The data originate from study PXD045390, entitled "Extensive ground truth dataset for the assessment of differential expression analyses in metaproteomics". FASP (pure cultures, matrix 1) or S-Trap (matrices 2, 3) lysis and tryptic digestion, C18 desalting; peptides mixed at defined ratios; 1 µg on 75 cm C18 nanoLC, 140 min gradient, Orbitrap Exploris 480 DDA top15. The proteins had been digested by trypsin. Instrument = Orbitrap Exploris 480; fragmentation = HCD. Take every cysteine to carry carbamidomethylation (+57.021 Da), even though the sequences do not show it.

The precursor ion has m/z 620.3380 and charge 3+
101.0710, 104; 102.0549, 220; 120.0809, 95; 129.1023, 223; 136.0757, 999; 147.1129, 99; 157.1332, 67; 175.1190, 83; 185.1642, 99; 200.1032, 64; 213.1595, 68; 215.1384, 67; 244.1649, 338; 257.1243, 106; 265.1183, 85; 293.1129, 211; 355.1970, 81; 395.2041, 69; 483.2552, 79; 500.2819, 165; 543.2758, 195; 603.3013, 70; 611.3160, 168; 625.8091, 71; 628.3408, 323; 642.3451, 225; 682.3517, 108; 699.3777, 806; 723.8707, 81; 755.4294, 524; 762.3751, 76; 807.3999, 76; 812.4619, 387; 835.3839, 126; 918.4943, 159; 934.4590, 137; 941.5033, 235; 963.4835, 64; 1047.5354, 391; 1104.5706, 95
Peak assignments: Y immonium (136.0757); y6 (699.3777); b7 (755.4294); b9 (1047.5354); y7 (812.4619); y2 (244.1649); y5 (628.3408); y8 (941.5033); b6 (642.3451); y1-H2O (129.1023); E immonium (102.0549); internal YE (293.1129); y5-NH3 (611.3160); y4 (500.2819); b8 (918.4943); y6-NH3 (682.3517); internal QQ (257.1243); Q immonium (101.0710); y1 (147.1129); a2 (185.1642); y9 (1104.5706); internal YE-CO (265.1183); y3-NH3 (355.1970); y4-NH3 (483.2552); b2 (213.1595); internal AQ (200.1032)
Proposed peptides:
1. VLKDDAIYEIAQQQPK [high]
Error: +4.6 ppm
Intensity explained: 83%
Measured neutral mass: 1857.992 Da
Order taken from the database: V1-L2, K3-A6